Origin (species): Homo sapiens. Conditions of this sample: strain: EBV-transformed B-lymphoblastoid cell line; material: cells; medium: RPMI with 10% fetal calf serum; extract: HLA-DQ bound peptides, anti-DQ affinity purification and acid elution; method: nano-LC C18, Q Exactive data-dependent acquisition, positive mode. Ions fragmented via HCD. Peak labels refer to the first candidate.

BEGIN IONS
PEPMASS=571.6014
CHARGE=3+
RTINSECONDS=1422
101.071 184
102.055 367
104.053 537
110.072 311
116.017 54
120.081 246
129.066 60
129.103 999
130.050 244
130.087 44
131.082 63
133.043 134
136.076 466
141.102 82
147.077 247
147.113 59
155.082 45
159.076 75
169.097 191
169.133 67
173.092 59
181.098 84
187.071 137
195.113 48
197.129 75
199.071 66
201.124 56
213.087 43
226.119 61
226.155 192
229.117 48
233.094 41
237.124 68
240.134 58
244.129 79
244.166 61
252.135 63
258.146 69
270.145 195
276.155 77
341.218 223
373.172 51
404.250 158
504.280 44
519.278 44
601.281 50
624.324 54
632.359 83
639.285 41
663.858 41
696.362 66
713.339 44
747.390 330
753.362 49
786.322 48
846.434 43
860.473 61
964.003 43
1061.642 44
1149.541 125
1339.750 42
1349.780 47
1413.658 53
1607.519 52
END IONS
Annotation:
102.055	immonium E
104.053	immonium M
129.103	y1-H2O
130.087	y1-NH3
133.043	immonium C(cam)
136.076	immonium Y
147.113	y1
252.135	internal PAT-H2O
258.146	y2-H2O
270.145	internal PAT
276.155	y2
373.172	internal DKE
404.250	y3
519.278	y4
632.359	y5
747.390	y6
860.473	y7
1149.541	y9
1413.658	y11
Possible identities:
  MPATYC(+57.02)EIDLDKEK - 0.99
Molecular formula: C73H117N17O26S2
Calculated monoisotopic mass: 1711.7797 Da
Error: +1.6 ppm
Explained intensity: 50%
Cleavages seen: 9 of 13
From protein: Transmembrane 9 superfamily member 3 (TM9SF3, Q9HD45)
Protein's organism: Homo sapiens
Precursor neutral mass: 1711.782 Da